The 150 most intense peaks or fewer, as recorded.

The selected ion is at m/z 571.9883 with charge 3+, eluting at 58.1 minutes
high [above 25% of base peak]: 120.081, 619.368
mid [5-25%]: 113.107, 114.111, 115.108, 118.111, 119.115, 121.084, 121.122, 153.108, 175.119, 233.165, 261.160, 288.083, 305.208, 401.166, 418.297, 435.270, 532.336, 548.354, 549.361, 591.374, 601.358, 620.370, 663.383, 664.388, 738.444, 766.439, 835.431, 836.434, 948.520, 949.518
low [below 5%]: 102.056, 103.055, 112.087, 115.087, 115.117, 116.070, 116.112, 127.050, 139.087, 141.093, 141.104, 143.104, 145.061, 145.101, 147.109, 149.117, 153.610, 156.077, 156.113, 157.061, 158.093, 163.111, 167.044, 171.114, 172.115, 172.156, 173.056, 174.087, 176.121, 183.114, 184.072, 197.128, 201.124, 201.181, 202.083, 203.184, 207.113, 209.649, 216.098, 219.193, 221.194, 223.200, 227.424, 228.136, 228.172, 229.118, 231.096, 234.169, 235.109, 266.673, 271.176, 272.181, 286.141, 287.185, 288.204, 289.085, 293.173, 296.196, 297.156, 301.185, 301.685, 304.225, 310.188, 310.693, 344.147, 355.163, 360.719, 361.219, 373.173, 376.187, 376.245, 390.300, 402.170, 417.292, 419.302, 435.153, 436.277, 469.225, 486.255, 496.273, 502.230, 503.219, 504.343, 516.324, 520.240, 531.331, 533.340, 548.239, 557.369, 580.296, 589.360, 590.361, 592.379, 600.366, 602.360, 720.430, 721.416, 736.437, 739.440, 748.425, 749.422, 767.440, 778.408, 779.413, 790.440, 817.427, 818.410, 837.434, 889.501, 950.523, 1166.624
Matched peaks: b3+ = 619.368 | b1+ = 418.297 | y7+ = 835.431 | b2+ = 532.336 | y1+ = 175.119 | b3-H2O+ = 601.358 | y4+ = 548.354 | y7+ iso1 = 836.434 | tag reporter = 118.111 | y5+ = 663.383 | tag reporter = 114.111 | tag reporter = 113.107 | tag reporter = 115.108 | y8+ = 948.520 | tag reporter = 119.115 | GDD internal = 288.083 | a3+ = 591.374 | FL-CO internal = 233.165 | y3+ = 435.270 | a4+ = 738.444 | LGDD internal = 401.166 | b3+ iso1 = 620.370 | y4+ iso1 = 549.361 | tag reporter = 121.122 | y5+ iso1 = 664.388 | b4+ = 766.439 | FL internal = 261.160 | y8+ iso1 = 949.518 | b2+ iso1 = 533.340 | NS-H2O internal = 184.072 | y2-NH3+ = 271.176 | b3-H2O+ iso1 = 602.360 | SF-CO internal = 207.113 | b4-H2O+ = 748.425 | y6+ = 778.408 | a1+ = 390.300 | b1+ iso1 = 419.302 | y1-NH3+ = 158.093 | DI-CO internal = 201.124 | y2+ = 288.204 | a2+ = 504.343 | y6+ iso1 = 779.413 | b4+ iso1 = 767.440 | GD internal = 173.056 | b4-H2O+ iso1 = 749.422 | a3+ iso1 = 592.379 | DIF internal = 376.187 | DI internal = 229.118 | y3+ iso1 = 436.277 | LG internal = 171.114 | y7+ iso2 = 837.434 | NS internal = 202.083 | y1+ iso1 = 176.121 | y7-H2O+ = 817.427 | imm(R-NH3) = 112.087 | y4-NH3+ = 531.331 | DDI internal = 344.147 | y8+ iso2 = 950.523 | GD-CO internal = 145.061 | NS-CO internal = 174.087 | tag reporter = 115.117 | tag reporter = 116.112 | SF internal = 235.109 | LGDD internal iso1 = 402.170 | GDD internal iso1 = 289.085 | y7-NH3+ = 818.410 | y2-NH3+ iso1 = 272.181 | FL-CO internal iso1 = 234.169 | LGD internal = 286.141
Top candidate: (itraq8)-LNSFLGDDIFLR, firm, 99%
Modifications: an iTRAQ 8-plex tag on the N-terminus; Elemental formula: C72[13C]7H124N19[15N]O22; Calculated mass: 1712.9404 Da; Error: +1.5 ppm; Bonds covered: 11 of 11; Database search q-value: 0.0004; Order not fixed by the main ion series: none

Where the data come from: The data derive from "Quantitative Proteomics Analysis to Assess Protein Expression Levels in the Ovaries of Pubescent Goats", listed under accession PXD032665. The sample material stems from Capra hircus. Digestion was done with trypsin. Data were collected on Q Exactive HF.